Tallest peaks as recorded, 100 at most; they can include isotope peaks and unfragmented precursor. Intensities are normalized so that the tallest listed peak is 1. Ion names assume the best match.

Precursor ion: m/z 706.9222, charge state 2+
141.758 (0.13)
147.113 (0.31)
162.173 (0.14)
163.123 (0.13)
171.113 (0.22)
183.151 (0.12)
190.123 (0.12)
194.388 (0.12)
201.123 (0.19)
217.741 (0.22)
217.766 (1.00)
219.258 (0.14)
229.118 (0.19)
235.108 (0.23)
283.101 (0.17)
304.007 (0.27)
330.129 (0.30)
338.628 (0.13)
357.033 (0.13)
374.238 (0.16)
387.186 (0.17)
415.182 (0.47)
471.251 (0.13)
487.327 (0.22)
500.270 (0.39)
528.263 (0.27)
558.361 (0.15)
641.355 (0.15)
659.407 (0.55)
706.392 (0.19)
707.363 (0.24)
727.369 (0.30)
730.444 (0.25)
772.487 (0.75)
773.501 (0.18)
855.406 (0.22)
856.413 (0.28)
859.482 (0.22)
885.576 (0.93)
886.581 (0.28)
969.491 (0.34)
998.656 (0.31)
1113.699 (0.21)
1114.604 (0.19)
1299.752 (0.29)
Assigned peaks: y1 147.113, b2 171.113, internal DI-CO 201.123, internal DI 229.118, a4 387.186, b4 415.182, y4 487.327, a5 500.270, b5 528.263, y5 558.361, b6 641.355, y6 659.407, y7 772.487, y8 885.576, y8 iso1 886.581, y9 998.656, y10 1113.699, y12 1299.752
First choice: IGEDILITAQVLK
ID confidence: 99%
Alternative assignments: nothing close
Theoretical neutral mass: 1411.8286 Da
Matched intensity: 50%
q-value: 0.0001
Neutral mass: 1411.830 Da
Residues the ladder does not order: Q10-L12

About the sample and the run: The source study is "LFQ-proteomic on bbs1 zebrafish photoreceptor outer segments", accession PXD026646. The sample material stems from Danio rerio. Protein digestion was performed with trypsin. Fragmentation by HCD; spectra measured on Q Exactive HF.